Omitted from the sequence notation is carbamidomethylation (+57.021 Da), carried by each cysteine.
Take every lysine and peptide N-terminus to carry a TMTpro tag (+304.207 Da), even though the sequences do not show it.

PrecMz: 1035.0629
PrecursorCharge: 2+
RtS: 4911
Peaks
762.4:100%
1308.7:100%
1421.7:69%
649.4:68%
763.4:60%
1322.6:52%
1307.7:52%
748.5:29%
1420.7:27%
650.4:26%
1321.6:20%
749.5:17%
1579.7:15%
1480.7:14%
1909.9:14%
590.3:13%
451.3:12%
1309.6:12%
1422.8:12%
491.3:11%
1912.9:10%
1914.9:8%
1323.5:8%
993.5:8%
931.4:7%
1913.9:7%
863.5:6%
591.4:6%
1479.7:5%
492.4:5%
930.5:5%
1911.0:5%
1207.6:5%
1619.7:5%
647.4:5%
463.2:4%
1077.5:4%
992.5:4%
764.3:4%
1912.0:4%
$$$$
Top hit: WVGDPAFEDVPTK
Confidence in the match: confident, 99%
Also possible: nothing close
Elemental formula: C84[13C]14H147N17[15N]4O27
Precursor mass error: -0.7 ppm
Intensity explained: 58%
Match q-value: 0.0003
Protein: Glutathione hydrolase proenzyme (KY5_6696, A0A291QJS0)
Position in protein: 331-343
Peak assignments: [(762.4, "b4"), (649.4, "y3"), (763.4, "b4 M+1"), (1307.7, "y9"), (748.5, "y4"), (1420.7, "b10"), (650.4, "y3 M+1"), (1321.6, "b9"), (749.5, "y4 M+1"), (590.3, "b2"), (451.3, "y1"), (1422.8, "y10"), (491.3, "b1"), (863.5, "y5"), (591.4, "b2 M+1"), (1479.7, "y11"), (930.5, "b6"), (647.4, "b3"), (463.2, "a1"), (1077.5, "b7"), (992.5, "y6")]

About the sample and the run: Species sampled: Streptomyces formicae. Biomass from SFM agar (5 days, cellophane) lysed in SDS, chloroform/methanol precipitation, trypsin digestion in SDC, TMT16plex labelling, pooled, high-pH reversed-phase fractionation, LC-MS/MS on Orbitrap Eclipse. Recorded for this sample: material: whole-cell biomass; medium: SFM agar; time: 5 days growth. The proteins had been digested by trypsin. How were the spectra acquired? On Orbitrap Eclipse, using CID. Fragment m/z values are accurate only to about 0.5.